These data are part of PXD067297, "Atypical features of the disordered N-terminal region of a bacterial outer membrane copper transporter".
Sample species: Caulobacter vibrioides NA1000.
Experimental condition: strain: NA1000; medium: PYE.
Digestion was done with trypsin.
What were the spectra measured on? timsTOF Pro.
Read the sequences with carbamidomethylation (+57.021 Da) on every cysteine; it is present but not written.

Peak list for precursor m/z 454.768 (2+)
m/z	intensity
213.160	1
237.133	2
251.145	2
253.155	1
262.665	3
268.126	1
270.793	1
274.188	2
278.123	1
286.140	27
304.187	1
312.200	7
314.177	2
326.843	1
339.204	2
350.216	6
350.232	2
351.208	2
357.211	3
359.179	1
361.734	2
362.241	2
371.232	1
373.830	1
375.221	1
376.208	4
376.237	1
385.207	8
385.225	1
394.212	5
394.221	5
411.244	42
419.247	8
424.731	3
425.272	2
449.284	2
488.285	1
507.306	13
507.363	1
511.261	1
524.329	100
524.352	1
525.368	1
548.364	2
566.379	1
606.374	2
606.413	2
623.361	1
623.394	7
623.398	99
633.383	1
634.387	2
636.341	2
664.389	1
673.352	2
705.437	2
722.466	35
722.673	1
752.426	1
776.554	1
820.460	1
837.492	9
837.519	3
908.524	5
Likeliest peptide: ADVVLHVR
Confidence: 99%
Backbone bonds with an ion: 6 of 7; Protein: GTPase HflX (hflX, A0A0H3C7H6); Protein positions: 293-300; Taxon: Caulobacter vibrioides; Residues whose order the peaks leave open: V7-R8
Interpreted peaks: 524.329 (y4), 623.398 (y5), 411.244 (y3), 722.466 (y6), 286.140 (b3), 507.306 (y4-NH3), 837.492 (y7), 419.247 (y7²⁺), 385.207 (b4), 312.200 (y5²⁺), 350.216 (int VLH), 908.524 (precursor), 394.221 (y3-NH3), 357.211 (a4), 262.665 (y4²⁺), 705.437 (y6-NH3), 274.188 (y2), 449.284 (int VVLH), 237.133 (int HV), 606.374 (y5-NH3), 361.734 (y6²⁺), 268.126 (b3-H2O), 820.460 (y7-NH3), 213.160 (int VL)